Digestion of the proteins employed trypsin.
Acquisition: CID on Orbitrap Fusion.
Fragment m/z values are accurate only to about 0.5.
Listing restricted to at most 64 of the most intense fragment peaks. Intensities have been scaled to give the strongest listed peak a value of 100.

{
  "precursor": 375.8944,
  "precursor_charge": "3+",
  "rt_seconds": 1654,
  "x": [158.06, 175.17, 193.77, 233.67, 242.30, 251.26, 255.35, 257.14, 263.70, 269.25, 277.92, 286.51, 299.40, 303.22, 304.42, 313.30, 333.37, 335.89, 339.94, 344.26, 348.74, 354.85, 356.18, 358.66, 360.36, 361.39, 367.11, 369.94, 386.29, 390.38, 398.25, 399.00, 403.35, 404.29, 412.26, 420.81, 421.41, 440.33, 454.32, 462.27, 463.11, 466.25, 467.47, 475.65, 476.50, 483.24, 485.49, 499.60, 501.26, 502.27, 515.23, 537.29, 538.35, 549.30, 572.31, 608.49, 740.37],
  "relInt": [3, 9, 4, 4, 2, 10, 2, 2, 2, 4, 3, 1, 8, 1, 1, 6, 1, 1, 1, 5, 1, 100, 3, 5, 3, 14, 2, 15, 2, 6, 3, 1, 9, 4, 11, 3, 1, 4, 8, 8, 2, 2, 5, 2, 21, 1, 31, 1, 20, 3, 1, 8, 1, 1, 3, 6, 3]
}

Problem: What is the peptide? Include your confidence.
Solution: [TMT6plex]-RPAAPTQR - 0.99

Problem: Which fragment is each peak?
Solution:
476.50 → b7^2+
501.26 → y4
369.94 → prec-18^3+
412.26 → b6^2+
251.26 → y4^2+
175.17 → y1
403.35 → b6-18^2+
502.27 → y4 isotope
740.37 → y7
572.31 → y5